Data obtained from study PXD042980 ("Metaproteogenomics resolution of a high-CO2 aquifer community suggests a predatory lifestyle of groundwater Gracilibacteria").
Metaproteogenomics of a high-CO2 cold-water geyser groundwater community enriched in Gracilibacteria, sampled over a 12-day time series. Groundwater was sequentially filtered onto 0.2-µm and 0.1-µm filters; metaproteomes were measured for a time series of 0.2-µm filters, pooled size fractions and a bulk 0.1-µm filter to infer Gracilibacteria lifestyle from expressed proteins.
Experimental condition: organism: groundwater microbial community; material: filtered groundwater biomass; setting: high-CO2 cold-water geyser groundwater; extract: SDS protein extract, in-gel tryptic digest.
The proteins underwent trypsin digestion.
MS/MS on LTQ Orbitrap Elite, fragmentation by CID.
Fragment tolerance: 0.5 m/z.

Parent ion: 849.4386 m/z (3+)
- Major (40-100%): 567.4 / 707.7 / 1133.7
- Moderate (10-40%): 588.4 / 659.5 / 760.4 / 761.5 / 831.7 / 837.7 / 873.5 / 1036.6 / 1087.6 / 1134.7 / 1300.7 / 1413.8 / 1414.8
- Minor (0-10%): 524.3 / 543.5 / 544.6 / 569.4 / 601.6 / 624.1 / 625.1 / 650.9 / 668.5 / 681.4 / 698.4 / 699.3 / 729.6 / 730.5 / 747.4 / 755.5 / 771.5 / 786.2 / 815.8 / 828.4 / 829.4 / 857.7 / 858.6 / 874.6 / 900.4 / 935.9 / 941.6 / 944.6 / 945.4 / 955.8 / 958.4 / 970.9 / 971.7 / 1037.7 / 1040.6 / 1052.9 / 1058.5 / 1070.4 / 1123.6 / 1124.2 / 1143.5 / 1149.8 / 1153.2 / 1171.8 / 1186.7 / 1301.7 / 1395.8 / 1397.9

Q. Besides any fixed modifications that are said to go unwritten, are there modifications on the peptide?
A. No, there is none to report.

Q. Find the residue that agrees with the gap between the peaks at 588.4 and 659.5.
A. Observed difference: 71.1. Matching residue: alanine (A). Residue mass: 71.0.

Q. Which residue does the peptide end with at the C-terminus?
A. Residue: lysine (K).

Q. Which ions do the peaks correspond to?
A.
588.4 y6
659.5 y7
760.4 y8
873.5 y9
1036.6 y10
1133.7 y11
567.4 y11²⁺
624.1 y12²⁺
730.5 y14²⁺
958.4 b9
1087.6 b10
1186.7 b11
1300.7 b12
650.9 b12²⁺
1413.8 b13
707.7 b13²⁺
837.7 b15²⁺
944.6 b17²⁺
1123.6 b21²⁺
1395.8 b13-H2O
761.5 y8 iso1
874.6 y9 iso1
1134.7 y11 iso1
1301.7 b12 iso1
1414.8 b13 iso1

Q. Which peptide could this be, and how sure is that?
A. IELSSAQQTEVNLPYITADATGPK
ID confidence: confident, 99%

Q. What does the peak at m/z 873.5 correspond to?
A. Assignment for m/z 873.5: y9, i.e. the last 9 residues (ITADATGPK), charge 1+.